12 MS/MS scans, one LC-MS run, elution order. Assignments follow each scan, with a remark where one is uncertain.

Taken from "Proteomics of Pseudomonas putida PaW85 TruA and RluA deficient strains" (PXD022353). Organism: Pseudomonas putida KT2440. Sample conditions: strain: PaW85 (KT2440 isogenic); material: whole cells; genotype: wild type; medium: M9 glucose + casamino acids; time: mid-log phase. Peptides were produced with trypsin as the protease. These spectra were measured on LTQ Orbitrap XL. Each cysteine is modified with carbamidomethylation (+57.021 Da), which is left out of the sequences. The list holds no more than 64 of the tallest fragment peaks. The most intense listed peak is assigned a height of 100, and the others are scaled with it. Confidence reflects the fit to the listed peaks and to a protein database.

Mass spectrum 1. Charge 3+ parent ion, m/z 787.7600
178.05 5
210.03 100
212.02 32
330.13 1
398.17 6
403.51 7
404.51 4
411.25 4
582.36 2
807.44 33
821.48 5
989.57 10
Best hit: AEEVAPAPAPAPQAAPAPAAPAPVAK with an M+1 precursor (prob. 0.60)
Measured neutral mass: 2360.258 Da (M+1 peak)
Peak identities: [(330.13, "b3"), (411.25, "y9^2"), (821.48, "y9"), (989.57, "y11")]

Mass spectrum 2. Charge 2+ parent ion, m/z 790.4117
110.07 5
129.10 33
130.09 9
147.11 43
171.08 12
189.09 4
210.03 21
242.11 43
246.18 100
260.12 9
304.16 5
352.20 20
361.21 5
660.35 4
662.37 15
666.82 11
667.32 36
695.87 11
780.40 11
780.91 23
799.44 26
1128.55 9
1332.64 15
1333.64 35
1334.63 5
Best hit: TSAYDKLHSTLDVK with an M+2 precursor (prob. 0.70); STAYDKLHSTLDVK with an M+2 precursor (prob. 0.30)
Measured neutral mass: 1578.809 Da (M+2 peak)
Peak identities, taking the likeliest candidate: [(110.07, "imm. H"), (129.10, "y1-H2O"), (130.09, "y1-NH3"), (147.11, "y1"), (171.08, "b2-H2O"), (189.09, "b2"), (242.11, "b3-H2O"), (246.18, "y2"), (260.12, "b3"), (361.21, "y3"), (662.37, "y6"), (666.82, "b12^2"), (667.32, "b12^2 isotope"), (780.40, "prec-H2O^2"), (780.91, "prec-NH3^2"), (799.44, "y7"), (1332.64, "b12"), (1333.64, "b12 isotope")]

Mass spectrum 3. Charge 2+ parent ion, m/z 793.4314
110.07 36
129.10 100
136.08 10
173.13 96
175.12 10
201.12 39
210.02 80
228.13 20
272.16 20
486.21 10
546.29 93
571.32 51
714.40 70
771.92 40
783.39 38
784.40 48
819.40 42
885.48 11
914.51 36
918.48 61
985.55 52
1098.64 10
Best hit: LNEELASLPQWKR with an M+2 precursor (prob. 0.99)
Source protein: endopeptidase La (PP_0680, Q88Q18)
Position in protein: 220-232
Measured neutral mass: 1584.848 Da (M+2 peak)
Peak identities: [(175.12, "y1"), (228.13, "b2"), (272.16, "int. LAS"), (486.21, "b4"), (714.40, "y5"), (914.51, "y7"), (985.55, "y8"), (1098.64, "y9")]

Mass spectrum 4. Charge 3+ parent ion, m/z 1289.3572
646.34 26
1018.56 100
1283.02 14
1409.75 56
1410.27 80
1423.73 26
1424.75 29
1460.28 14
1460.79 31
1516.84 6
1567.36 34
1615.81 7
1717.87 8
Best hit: AQTETSITLTPGKHTLQLILGDQYHVPFKPSVESK with an M+2 precursor (prob. 0.60)
Measured neutral mass: 3865.050 Da (M+2 peak)
Peak identities: [(646.34, "y6"), (1018.56, "y9"), (1283.02, "prec-NH3^3"), (1409.75, "y25^2"), (1423.73, "b26^2"), (1460.28, "y26^2"), (1460.79, "y26^2 isotope"), (1516.84, "y27^2"), (1567.36, "y28^2"), (1717.87, "y15")]

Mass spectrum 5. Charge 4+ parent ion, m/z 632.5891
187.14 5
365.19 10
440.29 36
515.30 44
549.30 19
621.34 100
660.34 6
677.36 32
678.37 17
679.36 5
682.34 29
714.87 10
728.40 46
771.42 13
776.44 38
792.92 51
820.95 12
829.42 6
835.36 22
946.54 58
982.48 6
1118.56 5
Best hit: GLKTWDQIETLPDGLRGLEQTR with an M+1 precursor (prob. 0.60)
Measured neutral mass: 2526.327 Da (M+1 peak)
Peak identities: [(515.30, "y9^2"), (621.34, "y11^2"), (728.40, "y13^2"), (792.92, "y14^2"), (829.42, "b7")]

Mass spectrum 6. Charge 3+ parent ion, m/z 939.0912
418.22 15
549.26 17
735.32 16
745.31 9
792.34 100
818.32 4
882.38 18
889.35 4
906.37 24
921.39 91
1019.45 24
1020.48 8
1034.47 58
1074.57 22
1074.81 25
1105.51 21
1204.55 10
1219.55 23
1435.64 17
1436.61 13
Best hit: QGADFGQM(ox)AIANSASENALEGGEMGWR with an M+2 precursor (prob. 0.80); QGADFGQM(ox)AIAN(deam)SASENALEGGEMGWR with an M+1 precursor (prob. 0.05)
Source protein: Chaperone SurA (surA, Q88QT4)
Position in protein: 201-227
Measured neutral mass: 2814.252 Da (M+2 peak)
Peak identities, taking the likeliest candidate: [(418.22, "y3"), (549.26, "y4"), (735.32, "y6"), (792.34, "y7"), (921.39, "y8"), (1034.47, "y9"), (1105.51, "y10"), (1219.55, "y11")]

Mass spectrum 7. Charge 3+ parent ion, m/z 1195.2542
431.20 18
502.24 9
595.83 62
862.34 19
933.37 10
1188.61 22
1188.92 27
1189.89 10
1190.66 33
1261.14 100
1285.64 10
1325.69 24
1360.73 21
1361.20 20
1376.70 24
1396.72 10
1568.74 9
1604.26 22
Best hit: DMLAACEAAKPCDLFIASAAVADYRPEVVATQK with an M+2 precursor (prob. 0.60)
Measured neutral mass: 3582.741 Da (M+2 peak)
Peak identities: [(431.20, "b4"), (502.24, "b5"), (595.83, "y10^2"), (862.34, "b8"), (933.37, "b9"), (1188.92, "prec-NH3^3"), (1190.66, "y10"), (1261.14, "y23^2"), (1360.73, "y25^2"), (1376.70, "y12")]

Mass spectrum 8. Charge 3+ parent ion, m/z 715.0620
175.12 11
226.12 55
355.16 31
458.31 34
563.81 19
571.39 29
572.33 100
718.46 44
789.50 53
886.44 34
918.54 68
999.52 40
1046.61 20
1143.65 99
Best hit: MKQVGNVEIPQEAFLAVLR with an M+1 precursor (prob. 0.99)
Source protein: Elongation factor 4 (lepA, Q88MY7)
Position in protein: 578-596
Measured neutral mass: 2142.164 Da (M+1 peak)
Peak identities: [(175.12, "y1"), (226.12, "int. PQ"), (355.16, "int. PQE"), (458.31, "y4"), (563.81, "y10-NH3^2"), (571.39, "y5"), (572.33, "y10^2"), (718.46, "y6"), (789.50, "y7"), (886.44, "b8"), (918.54, "y8"), (999.52, "b9"), (1046.61, "y9"), (1143.65, "y10")]

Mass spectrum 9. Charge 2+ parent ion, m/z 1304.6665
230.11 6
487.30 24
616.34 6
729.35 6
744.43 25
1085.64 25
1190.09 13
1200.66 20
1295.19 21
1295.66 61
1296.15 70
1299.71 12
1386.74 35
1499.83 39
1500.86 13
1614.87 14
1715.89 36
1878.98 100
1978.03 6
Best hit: TQANNTVYTDLSVDELVKEALQR with an M+1 precursor (prob. 0.90); TQANNTVYTDLSVDKLVEEALQR with an M+1 precursor (prob. 0.05)
Source protein: Phosphoenolpyruvate carboxykinase (ATP) (pckA, A5VX32)
Position in protein: 2-24
Measured neutral mass: 2607.318 Da (M+1 peak)
Peak identities, taking the likeliest candidate: [(230.11, "b2"), (487.30, "y4"), (616.34, "y5"), (729.35, "b7"), (744.43, "y6"), (1085.64, "y9"), (1200.66, "y10"), (1295.66, "prec-NH3^2"), (1299.71, "y11"), (1386.74, "y12"), (1499.83, "y13"), (1614.87, "y14"), (1715.89, "y15"), (1878.98, "y16"), (1978.03, "y17")]

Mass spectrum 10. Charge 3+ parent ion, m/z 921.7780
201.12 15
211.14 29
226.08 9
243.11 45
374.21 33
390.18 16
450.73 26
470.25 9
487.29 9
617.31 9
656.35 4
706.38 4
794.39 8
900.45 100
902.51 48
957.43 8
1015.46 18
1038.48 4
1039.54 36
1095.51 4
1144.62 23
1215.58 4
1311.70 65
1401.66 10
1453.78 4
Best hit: TVPLYLYGYGAYGESLDPWFSHAR with an M+1 precursor (prob. 0.90)
Source protein: Peptidase (PP_4583, Q88E83)
Position in protein: 445-468
Measured neutral mass: 2762.312 Da (M+1 peak)
Peak identities: [(201.12, "b2"), (374.21, "int. PLY"), (450.73, "y7^2"), (470.25, "y4"), (617.31, "y5"), (900.45, "y7"), (1015.46, "y8"), (1038.48, "y18^2"), (1215.58, "y10"), (1401.66, "y12")]

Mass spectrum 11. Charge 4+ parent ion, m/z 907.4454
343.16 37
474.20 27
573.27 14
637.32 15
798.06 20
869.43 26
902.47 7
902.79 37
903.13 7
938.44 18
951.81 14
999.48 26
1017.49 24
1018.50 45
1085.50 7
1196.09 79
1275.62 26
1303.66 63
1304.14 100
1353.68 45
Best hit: VMNEVAEFVGGTPLLAHNAAFDQKFWDYELGR with an M+2 precursor (prob. 0.85)
Source protein: Exonuclease (PP_4768, Q88DQ5)
Position in protein: 73-104
Measured neutral mass: 3625.752 Da (M+2 peak)
Peak identities: [(343.16, "int. NEV"), (474.20, "b4"), (573.27, "b5"), (637.32, "y5"), (869.43, "y23^3"), (902.47, "y24^3"), (938.44, "y7"), (1085.50, "y8"), (1196.09, "y20^2"), (1303.66, "y23^2")]

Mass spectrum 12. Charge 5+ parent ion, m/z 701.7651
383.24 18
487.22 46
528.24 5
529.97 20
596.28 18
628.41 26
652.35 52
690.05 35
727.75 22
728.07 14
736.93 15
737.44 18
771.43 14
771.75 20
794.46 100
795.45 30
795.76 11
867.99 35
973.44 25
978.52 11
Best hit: PNTQSPYNAFAMLLSSNGHPVTPAELHGLLIGR with an M+2 precursor (prob. 0.50); PNTQSPYNAFAMLLSSN(deam)GHPVTPAELHGLLIGR with an M+1 precursor (prob. 0.40)
Source protein: UPF0149 protein PP_5201 (PP_5201, Q88CI0)
Position in protein: 2-34
Measured neutral mass: 3503.789 Da (M+2 peak)
Peak identities, taking the likeliest candidate: [(383.24, "y7^2"), (528.24, "b5"), (628.41, "y6"), (652.35, "y19^3"), (690.05, "y20^3"), (727.75, "y21^3"), (736.93, "y14^2"), (737.44, "y14^2 isotope"), (771.43, "y22^3"), (973.44, "b9")]